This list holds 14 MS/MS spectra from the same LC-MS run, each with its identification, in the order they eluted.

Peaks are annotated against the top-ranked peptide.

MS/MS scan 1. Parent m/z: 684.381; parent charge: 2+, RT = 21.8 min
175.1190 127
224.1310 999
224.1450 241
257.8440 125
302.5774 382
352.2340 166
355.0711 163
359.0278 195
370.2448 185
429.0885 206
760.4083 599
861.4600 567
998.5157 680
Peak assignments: 175.1190 y1, 760.4083 y6, 861.4600 y7, 998.5157 y8, 370.2448 b3, 352.2340 b3-H2O
Shortlist:
#1 KLQHTHTTFVR [90%]
Backbone bonds with an ion: 4 of 10

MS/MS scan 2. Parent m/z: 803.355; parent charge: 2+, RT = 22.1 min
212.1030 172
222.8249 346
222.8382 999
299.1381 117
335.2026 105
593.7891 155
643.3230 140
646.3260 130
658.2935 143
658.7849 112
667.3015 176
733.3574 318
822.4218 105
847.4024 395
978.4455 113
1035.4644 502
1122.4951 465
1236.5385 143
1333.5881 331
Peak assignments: 646.3260 y7, 733.3574 y8, 847.4024 y9, 978.4455 y10, 1035.4644 y11, 1122.4951 y12, 1236.5385 y13, 1333.5881 y14, 667.3015 y14++, 658.2935 y14-H2O++, 658.7849 y14-NH3++, 212.1030 int(NP)
Shortlist:
#1 TGNPNSGMNSGSGGNVR [99%]
Backbone bonds with an ion: 8 of 16

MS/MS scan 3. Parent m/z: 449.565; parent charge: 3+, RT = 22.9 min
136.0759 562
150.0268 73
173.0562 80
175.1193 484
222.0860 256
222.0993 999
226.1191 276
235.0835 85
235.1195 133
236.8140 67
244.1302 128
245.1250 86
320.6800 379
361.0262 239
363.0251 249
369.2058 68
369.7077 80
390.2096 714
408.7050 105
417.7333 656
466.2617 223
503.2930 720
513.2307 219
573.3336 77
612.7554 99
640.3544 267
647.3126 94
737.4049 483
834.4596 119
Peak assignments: 175.1193 y1, 390.2096 y4, 503.2930 y5, 640.3544 y6, 320.6800 y6++, 737.4049 y7, 369.2058 y7++, 834.4596 y8, 417.7333 y8++, 466.2617 y9++, 173.0562 b2, 513.2307 b5, 245.1250 y2-NH3, 235.1195 int(PH), 244.1302 int(DK)
Shortlist:
#1 GDDKPPPHLGASR [99%]
Backbone bonds with an ion: 8 of 12

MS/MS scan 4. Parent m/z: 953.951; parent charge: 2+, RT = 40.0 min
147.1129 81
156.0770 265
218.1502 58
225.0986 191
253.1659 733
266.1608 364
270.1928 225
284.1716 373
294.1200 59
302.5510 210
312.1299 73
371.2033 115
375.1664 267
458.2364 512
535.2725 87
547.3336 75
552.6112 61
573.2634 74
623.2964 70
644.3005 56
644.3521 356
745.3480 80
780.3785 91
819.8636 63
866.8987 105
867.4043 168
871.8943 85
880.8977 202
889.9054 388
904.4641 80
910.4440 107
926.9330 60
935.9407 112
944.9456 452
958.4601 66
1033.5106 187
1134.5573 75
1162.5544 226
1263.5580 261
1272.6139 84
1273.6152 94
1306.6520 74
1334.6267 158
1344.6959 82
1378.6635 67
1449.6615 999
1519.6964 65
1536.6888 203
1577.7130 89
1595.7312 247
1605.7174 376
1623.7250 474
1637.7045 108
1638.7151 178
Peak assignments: 147.1129 y1, 284.1716 y2, 371.2033 y3, 458.2364 y4, 573.2634 y5, 644.3005 y6, 745.3480 y7, 1263.5580 y11, 1637.7045 y14, 270.1928 b2, 644.3521 b5, 904.4641 b7, 1033.5106 b8, 1162.5544 b9, 1334.6267 b11, 1449.6615 b12, 1536.6888 b13, 1623.7250 b14, 880.8977 b15++, 266.1608 y2-H2O, 253.1659 b2-NH3, 623.2964 b10-H2O++, 1605.7174 b14-H2O, 871.8943 b15-H2O++, 1134.5573 a9, 1306.6520 a11, 1595.7312 a14, 944.9456 parent-H2O++, 225.0986 int(SH), 294.1200 int(SSH-H2O), 312.1299 int(SSH), 375.1664 int(PYN), 1638.7151 y14 isotope
Shortlist:
#1 LRPYNPYEETADSSHK [99%]
Backbone bonds with an ion: 11 of 15

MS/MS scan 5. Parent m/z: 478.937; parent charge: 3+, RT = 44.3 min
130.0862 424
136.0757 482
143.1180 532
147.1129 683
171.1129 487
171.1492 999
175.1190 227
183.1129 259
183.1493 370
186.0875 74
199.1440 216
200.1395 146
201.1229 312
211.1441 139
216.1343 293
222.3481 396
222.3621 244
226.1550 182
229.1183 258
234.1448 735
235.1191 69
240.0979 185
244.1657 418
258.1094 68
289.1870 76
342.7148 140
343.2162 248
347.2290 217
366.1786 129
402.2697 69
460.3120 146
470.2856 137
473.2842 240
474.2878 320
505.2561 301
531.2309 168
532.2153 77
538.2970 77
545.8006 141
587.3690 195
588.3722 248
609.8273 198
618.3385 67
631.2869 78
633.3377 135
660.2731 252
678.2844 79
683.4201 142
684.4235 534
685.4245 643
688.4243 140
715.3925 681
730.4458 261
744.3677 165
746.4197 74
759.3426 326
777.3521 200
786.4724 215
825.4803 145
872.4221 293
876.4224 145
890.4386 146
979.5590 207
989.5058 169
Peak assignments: 147.1129 y1, 234.1448 y2, 347.2290 y3, 460.3120 y4, 688.4243 y6, 825.4803 y7, 979.5590 y9, 199.1440 b2, 876.4224 b8, 130.0862 y1-NH3, 216.1343 y2-H2O, 545.8006 y10-NH3++, 609.8273 y11-H2O++, 171.1492 a2, 366.1786 int(HEV)
Shortlist:
#1 VVEQGPHEVLLSK [99%]
Backbone bonds with an ion: 9 of 12

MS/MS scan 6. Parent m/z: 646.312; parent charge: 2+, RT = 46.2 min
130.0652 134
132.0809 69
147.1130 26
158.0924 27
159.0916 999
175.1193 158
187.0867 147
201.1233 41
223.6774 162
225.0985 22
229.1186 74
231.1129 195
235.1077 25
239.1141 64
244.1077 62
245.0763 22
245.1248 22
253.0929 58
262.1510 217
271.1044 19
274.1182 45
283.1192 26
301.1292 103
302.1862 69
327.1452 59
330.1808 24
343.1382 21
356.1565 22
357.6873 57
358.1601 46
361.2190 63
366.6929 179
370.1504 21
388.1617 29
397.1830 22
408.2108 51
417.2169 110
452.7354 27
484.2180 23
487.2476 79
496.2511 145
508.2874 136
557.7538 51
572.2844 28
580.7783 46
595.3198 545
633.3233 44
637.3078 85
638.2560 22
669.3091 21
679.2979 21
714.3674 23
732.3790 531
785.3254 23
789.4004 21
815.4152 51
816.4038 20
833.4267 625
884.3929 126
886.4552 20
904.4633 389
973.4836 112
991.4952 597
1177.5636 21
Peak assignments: 175.1193 y1, 262.1510 y2, 361.2190 y3, 508.2874 y4, 595.3198 y5, 732.3790 y6, 366.6929 y6++, 833.4267 y7, 417.2169 y7++, 904.4633 y8, 452.7354 y8++, 991.4952 y9, 496.2511 y9++, 301.1292 b3, 388.1617 b4, 158.0924 y1-NH3, 245.1248 y2-NH3, 714.3674 y6-H2O, 357.6873 y6-H2O++, 815.4152 y7-H2O, 816.4038 y7-NH3, 408.2108 y7-H2O++, 886.4552 y8-H2O, 973.4836 y9-H2O, 487.2476 y9-H2O++, 580.7783 y10-NH3++, 283.1192 b3-H2O, 370.1504 b4-H2O, 679.2979 b7-H2O, 637.3078 parent-H2O++, 225.0985 int(HS), 235.1077 int(SF), 239.1141 int(TH), 244.1077 int(GW), 274.1182 int(WS), 397.1830 int(SATH), 159.0916 imm(W)
Shortlist:
#1 GGWSATHSFVSR [99%]
Backbone bonds with an ion: 9 of 11

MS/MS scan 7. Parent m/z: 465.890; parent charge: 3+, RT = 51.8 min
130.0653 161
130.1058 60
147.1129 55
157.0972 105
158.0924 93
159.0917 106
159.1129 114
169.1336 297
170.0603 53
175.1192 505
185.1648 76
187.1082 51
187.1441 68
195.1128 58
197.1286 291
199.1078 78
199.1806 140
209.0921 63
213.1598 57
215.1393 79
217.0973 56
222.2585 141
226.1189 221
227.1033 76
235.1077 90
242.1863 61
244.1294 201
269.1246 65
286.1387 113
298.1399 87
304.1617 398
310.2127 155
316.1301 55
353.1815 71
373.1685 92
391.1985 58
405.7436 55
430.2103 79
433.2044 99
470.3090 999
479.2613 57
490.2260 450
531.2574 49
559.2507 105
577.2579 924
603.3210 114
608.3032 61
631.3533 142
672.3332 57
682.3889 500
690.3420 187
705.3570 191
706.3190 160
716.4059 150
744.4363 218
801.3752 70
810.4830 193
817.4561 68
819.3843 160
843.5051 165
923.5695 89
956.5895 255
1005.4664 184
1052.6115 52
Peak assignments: 175.1192 y1, 304.1617 y2, 433.2044 y3, 490.2260 y4, 577.2579 y5, 690.3420 y6, 819.3843 y7, 1005.4664 y8, 391.1985 b3, 706.3190 b5, 158.0924 y1-NH3, 559.2507 y5-H2O, 672.3332 y6-H2O, 801.3752 y7-H2O, 235.1077 a2, 430.2103 int(DKW), 159.0917 imm(W)
Shortlist:
#1 FDKWELSGEER [99%]
Backbone bonds with an ion: 8 of 10
Looks chimeric with: VSGVEIKPDPVVR (3+, m/z 465.60): 187.1082 b2, 244.1294 b3, 470.3090 y4, 682.3889 y6, 810.4830 y7, 923.5695 y8, 1052.6115 y9

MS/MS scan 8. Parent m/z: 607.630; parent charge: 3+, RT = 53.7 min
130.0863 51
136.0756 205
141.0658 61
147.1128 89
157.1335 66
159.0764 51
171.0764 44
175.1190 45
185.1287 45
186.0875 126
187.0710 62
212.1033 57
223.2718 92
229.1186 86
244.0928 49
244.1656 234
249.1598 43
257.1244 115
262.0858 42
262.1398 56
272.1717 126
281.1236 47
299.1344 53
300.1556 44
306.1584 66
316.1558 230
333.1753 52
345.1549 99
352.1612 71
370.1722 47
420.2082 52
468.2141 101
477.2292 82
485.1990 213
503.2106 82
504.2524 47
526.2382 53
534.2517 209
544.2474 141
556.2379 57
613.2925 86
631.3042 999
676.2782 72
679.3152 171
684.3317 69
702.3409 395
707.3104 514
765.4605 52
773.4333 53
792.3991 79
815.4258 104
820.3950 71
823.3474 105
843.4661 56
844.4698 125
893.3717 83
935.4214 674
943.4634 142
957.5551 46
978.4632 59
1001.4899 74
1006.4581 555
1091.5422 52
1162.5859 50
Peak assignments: 147.1128 y1, 262.1398 y2, 333.1753 y3, 420.2082 y4, 477.2292 y5, 534.2517 y6, 631.3042 y7, 316.1558 y7++, 702.3409 y8, 815.4258 y9, 1001.4899 y11, 544.2474 b6, 707.3104 b7, 820.3950 b8, 935.4214 b9, 468.2141 b9++, 1006.4581 b10, 130.0863 y1-NH3, 613.2925 y7-H2O, 684.3317 y8-H2O, 526.2382 b6-H2O, 345.1549 b7-H2O++, 679.3152 a7, 792.3991 a8, 978.4632 a10, 141.0658 int(GT-H2O), 157.1335 int(AI-CO), 159.0764 int(GT), 185.1287 int(AI), 187.0710 int(DA), 212.1033 int(PGG), 229.1186 int(ID), 299.1344 int(PGGS), 300.1556 int(IDA), 370.1722 int(PGGSA), 485.1990 int(PGGSAD), 136.0756 imm(Y)
Shortlist:
#1 GRDGGTYIDAIAPGGSADK [99%]
Backbone bonds with an ion: 13 of 18

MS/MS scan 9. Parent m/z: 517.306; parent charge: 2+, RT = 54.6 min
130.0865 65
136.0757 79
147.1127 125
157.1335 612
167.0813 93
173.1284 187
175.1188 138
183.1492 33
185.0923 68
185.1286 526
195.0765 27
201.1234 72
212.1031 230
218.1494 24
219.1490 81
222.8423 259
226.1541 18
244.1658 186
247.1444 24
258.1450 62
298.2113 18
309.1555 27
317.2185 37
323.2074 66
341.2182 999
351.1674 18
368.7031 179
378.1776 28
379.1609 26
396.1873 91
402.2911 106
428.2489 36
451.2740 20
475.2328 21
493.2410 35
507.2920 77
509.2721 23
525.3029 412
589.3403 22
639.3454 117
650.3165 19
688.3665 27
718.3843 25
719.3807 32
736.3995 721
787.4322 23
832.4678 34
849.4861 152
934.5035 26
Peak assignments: 147.1127 y1, 244.1658 y2, 341.2182 y3, 428.2489 y4, 525.3029 y5, 639.3454 y6, 736.3995 y7, 368.7031 y7++, 849.4861 y8, 185.1286 b2, 298.2113 b3, 130.0865 y1-NH3, 226.1541 y2-H2O, 323.2074 y3-H2O, 507.2920 y5-H2O, 718.3843 y7-H2O, 589.3403 b6-NH3, 157.1335 a2, 167.0813 int(PS-H2O), 185.0923 int(PS), 212.1031 int(PN), 309.1555 int(PNP), 396.1873 int(PNPS), 493.2410 int(PNPSP)
Shortlist:
#1 ALLPNPSPPK [99%]
Backbone bonds with an ion: 8 of 9

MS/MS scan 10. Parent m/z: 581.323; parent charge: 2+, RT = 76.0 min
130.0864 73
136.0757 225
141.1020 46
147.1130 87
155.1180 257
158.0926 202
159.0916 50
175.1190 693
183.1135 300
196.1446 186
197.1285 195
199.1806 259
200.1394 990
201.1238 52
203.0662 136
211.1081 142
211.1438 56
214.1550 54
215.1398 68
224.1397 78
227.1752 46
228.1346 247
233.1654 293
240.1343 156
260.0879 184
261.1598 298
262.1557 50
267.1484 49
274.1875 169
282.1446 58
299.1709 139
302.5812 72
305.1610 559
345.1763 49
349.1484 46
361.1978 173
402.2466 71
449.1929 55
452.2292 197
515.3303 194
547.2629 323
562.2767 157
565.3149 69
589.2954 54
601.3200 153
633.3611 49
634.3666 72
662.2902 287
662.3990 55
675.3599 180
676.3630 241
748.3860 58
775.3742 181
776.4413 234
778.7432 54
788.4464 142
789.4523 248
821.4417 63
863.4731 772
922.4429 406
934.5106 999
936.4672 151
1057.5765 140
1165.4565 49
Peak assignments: 175.1190 y1, 274.1875 y2, 402.2466 y3, 515.3303 y4, 662.3990 y5, 776.4413 y6, 863.4731 y7, 934.5106 y8, 228.1346 b2, 299.1709 b3, 158.0926 y1-NH3, 211.1081 b2-NH3, 282.1446 b3-NH3, 200.1394 a2, 233.1654 int(FL-CO), 261.1598 int(FL), 349.1484 int(SNF)
Shortlist:
#1 NLASNFLQVR [99%]
Backbone bonds with an ion: 8 of 9
Looks chimeric with: QLFIDGEWR (2+, m/z 582.30): 361.1978 y2, 547.2629 y4, 662.2902 y5, 775.3742 y6, 922.4429 y7

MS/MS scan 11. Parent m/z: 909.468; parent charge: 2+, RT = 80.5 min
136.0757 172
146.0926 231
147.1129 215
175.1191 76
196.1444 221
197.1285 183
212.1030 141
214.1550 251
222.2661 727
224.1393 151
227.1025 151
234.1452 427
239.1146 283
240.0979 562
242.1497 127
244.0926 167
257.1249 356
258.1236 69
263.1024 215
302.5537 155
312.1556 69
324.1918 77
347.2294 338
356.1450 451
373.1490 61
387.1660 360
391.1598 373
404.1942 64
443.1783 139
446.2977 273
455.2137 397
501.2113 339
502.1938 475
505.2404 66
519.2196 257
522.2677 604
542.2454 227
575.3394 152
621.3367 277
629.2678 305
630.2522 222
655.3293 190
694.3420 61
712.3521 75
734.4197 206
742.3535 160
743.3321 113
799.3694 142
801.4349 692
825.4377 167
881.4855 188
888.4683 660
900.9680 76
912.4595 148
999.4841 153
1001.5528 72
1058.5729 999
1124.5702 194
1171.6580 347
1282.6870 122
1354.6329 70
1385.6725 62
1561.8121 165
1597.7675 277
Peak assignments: 147.1129 y1, 234.1452 y2, 347.2294 y3, 446.2977 y4, 575.3394 y5, 801.4349 y7, 888.4683 y8, 1001.5528 y9, 1058.5729 y10, 1171.6580 y11, 1561.8121 y14, 257.1249 b2, 404.1942 b3, 519.2196 b4, 1282.6870 y12-NH3, 239.1146 b2-H2O, 240.0979 b2-NH3, 387.1660 b3-NH3, 501.2113 b4-H2O, 502.1938 b4-NH3, 629.2678 b5-H2O, 630.2522 b5-NH3, 742.3535 b6-H2O, 743.3321 b6-NH3, 799.3694 b7-H2O, 912.4595 b8-H2O, 999.4841 b9-H2O, 1354.6329 b12-H2O, 214.1550 int(QI-CO), 227.1025 int(PE), 242.1497 int(QI), 244.0926 int(DQ), 263.1024 int(FD), 356.1450 int(PEE), 391.1598 int(QFD), 443.1783 int(SPEE), 455.2137 int(PEEV), 655.3293 int(PEEVIS)
Shortlist:
#1 QQFDQIGLSPEEVISK [99%]
Backbone bonds with an ion: 13 of 15

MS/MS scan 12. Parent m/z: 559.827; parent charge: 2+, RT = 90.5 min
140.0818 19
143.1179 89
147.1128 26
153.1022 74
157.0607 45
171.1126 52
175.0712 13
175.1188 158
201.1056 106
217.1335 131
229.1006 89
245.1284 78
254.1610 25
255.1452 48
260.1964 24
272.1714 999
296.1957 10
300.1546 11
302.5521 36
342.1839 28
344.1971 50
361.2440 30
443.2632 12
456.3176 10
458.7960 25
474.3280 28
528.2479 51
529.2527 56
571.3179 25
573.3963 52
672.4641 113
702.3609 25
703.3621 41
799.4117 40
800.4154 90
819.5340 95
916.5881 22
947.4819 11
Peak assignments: 147.1128 y1, 260.1964 y2, 361.2440 y3, 474.3280 y4, 573.3963 y5, 672.4641 y6, 819.5340 y7, 916.5881 y8, 458.7960 y8++, 456.3176 y4-H2O, 528.2479 b5-H2O, 175.0712 a2
Shortlist:
#1 SDPFVVLTLK [99%]
Backbone bonds with an ion: 8 of 9

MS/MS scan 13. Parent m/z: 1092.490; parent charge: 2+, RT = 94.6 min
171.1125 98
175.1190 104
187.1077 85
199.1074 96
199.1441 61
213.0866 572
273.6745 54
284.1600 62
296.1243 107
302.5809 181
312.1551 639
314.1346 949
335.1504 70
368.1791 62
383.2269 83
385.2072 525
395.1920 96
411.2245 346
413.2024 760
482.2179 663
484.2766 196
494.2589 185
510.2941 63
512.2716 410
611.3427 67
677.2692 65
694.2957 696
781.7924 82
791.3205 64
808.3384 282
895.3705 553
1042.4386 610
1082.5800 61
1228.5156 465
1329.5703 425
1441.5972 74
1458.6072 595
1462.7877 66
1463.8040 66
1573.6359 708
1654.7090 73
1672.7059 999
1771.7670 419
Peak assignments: 175.1190 y1, 335.1504 y2, 482.2179 y3, 694.2957 y5, 808.3384 y6, 895.3705 y7, 1042.4386 y8, 1228.5156 y9, 1329.5703 y10, 1458.6072 y11, 1573.6359 y12, 1672.7059 y13, 1771.7670 y14, 199.1074 b2, 314.1346 b3, 413.2024 b4, 512.2716 b5, 611.3427 b6, 677.2692 y5-NH3, 791.3205 y6-NH3, 296.1243 b3-H2O, 395.1920 b4-H2O, 494.2589 b5-H2O, 171.1125 a2, 385.2072 a4, 484.2766 a5, 199.1441 int(VV), 213.0866 int(PD), 312.1551 int(PDV), 411.2245 int(PDVV), 510.2941 int(PDVVV)
Shortlist:
#1 TPDVVVDETWFSNPDFC[Carbamidomethyl]R [99%]
Backbone bonds with an ion: 15 of 17

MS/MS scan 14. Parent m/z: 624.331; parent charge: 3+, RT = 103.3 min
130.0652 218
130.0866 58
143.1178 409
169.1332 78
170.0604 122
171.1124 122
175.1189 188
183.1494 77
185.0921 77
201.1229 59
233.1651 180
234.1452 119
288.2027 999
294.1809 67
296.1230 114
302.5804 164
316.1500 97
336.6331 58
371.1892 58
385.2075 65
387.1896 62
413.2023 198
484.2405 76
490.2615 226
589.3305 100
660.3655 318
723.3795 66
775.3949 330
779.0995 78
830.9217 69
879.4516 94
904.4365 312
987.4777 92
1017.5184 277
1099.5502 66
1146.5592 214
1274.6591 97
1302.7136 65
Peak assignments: 175.1189 y1, 288.2027 y2, 490.2615 y4, 589.3305 y5, 660.3655 y6, 775.3949 y7, 904.4365 y8, 1017.5184 y9, 1146.5592 y10, 1274.6591 y11, 830.9217 y15++, 879.4516 y16++, 183.1494 a2, 143.1178 int(VA-CO), 171.1124 int(VA), 185.0921 int(PS), 316.1500 int(SEV), 387.1896 int(SEVA), 413.2023 int(PSEV), 484.2405 int(PSEVA)
Shortlist:
#1 IPSEVAKEIEDAVSDLR [99%]
Backbone bonds with an ion: 12 of 16

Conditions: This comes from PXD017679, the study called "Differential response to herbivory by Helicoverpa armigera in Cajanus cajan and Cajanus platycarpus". Sample origin: Cajanus cajan. Recorded for this sample: material: leaf. The protease used was trypsin. The peptides were measured on Q Exactive HF.